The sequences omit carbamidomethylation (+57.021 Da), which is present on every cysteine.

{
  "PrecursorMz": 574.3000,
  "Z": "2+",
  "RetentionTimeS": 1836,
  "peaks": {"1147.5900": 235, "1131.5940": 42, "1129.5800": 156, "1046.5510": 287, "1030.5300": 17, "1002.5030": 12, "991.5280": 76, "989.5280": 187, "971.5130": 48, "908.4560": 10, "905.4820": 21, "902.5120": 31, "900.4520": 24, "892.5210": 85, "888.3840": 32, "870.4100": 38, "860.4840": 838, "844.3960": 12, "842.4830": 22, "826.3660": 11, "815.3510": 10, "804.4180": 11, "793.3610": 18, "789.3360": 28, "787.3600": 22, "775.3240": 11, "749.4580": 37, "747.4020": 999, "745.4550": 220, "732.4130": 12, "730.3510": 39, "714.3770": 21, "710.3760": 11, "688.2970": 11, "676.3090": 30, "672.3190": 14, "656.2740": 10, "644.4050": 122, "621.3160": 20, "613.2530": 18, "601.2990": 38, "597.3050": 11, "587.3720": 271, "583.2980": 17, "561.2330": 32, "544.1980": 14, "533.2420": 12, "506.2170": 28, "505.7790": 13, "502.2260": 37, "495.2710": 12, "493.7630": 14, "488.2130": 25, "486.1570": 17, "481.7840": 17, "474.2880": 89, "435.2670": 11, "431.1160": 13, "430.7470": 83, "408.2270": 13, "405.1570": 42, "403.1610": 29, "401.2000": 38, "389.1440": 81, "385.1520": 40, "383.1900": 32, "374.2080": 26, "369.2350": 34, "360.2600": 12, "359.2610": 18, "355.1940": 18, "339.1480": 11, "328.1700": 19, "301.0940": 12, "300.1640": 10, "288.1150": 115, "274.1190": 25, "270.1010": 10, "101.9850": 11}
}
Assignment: TGEICLDVLK
Certainty: near certain, 99%
PTMs: only the fixed ones
Molecular formula: C49H86N12O17S
Monoisotopic mass: 1146.5955 Da
Intensity explained: 70%
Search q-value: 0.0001
Protein's organism: Periconia digitata
Observed mass: 1146.585 Da
Order not fixed by the main ion series: V8-K10
Ions assigned: 359.2610: y3, 474.2880: y4, 587.3720: y5, 747.4020: y6, 374.2080: y6^2, 860.4840: y7, 430.7470: y7^2, 989.5280: y8, 495.2710: y8^2, 1046.5510: y9, 288.1150: b3, 401.2000: b4, 561.2330: b5, 789.3360: b7, 842.4830: y7-H2O, 971.5130: y8-H2O, 383.1900: b4-H2O, 870.4100: b8-H2O, 1147.5900: p, 274.1190: int(IC), 385.1520: int(EIC-H2O), 389.1440: int(CLD), 403.1610: int(EIC), 488.2130: int(CLDV), 502.2260: int(ICLD)

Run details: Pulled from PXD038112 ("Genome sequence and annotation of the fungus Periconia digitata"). The biological source of the sample is Periconia digitata. The digesting enzyme was trypsin. Spectra were acquired on timsTOF Pro.